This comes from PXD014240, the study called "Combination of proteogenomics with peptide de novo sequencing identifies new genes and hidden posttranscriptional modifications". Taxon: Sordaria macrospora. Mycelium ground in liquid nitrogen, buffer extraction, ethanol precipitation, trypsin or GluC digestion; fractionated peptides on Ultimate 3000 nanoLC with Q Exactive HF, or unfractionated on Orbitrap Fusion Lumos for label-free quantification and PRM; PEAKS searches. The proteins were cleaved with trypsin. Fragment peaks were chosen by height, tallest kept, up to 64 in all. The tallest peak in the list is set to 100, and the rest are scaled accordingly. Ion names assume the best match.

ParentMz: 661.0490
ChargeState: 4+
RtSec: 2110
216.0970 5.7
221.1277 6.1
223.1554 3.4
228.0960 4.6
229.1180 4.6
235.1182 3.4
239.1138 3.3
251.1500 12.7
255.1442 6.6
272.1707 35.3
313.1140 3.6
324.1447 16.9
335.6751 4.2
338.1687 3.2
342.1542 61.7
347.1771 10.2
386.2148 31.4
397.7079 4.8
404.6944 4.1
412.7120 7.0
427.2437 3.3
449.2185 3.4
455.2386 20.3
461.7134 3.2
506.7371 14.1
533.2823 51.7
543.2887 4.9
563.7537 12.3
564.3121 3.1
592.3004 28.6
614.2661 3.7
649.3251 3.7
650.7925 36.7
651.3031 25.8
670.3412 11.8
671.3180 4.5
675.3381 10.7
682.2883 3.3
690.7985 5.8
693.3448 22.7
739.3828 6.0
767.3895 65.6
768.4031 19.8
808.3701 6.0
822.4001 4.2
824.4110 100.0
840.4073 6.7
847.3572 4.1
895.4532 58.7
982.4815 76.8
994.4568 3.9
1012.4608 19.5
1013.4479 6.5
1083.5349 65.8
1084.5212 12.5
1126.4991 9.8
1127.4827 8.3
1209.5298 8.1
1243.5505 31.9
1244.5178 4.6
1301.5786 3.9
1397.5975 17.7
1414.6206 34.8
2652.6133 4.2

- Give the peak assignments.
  [(216.0970, "int NT"), (223.1554, "int HI-CO"), (235.1182, "int PH"), (239.1138, "int HT"), (251.1500, "int HI"), (255.1442, "y2-NH3"), (272.1707, "y2"), (324.1447, "b3-H2O"), (335.6751, "y5++"), (338.1687, "b6-H2O++"), (342.1542, "b3"), (347.1771, "b6++"), (386.2148, "y3"), (412.7120, "y7++"), (427.2437, "a4"), (449.2185, "b8++"), (455.2386, "b4"), (506.7371, "b9++"), (533.2823, "y4"), (563.7537, "b10++"), (592.3004, "b5"), (650.7925, "y12++"), (670.3412, "y5"), (675.3381, "b6-H2O"), (690.7985, "b13-H2O++"), (693.3448, "b6"), (767.3895, "y6"), (822.4001, "b7-H2O"), (824.4110, "y7"), (840.4073, "b7"), (895.4532, "y8"), (982.4815, "y9"), (994.4568, "b9-H2O"), (1012.4608, "b9"), (1083.5349, "y10"), (1126.4991, "b10"), (1209.5298, "b11-H2O"), (1243.5505, "y11"), (1397.5975, "y13-NH3"), (1414.6206, "y13")]

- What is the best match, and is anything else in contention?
  GFHIHTFGDNTNGC[Carbamidomethyl]TSAGPHFNPR
Probability: 0.99
Also possible: none

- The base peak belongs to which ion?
  m/z 824.4110 is labelled y7, which refers to the last 7 residues (GPHFNPR), charge 1+.

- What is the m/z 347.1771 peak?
  m/z 347.1771 is identified as b6++, representing the first 6 residues (GFHIHT), charge 2+.

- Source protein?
  Superoxide dismutase [Cu-Zn] (SMACR_05035, A0A8S9A5J0), residues 45 to 68.

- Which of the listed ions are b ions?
  b3, b4, b5, b6, b7, b8, b9 and b10.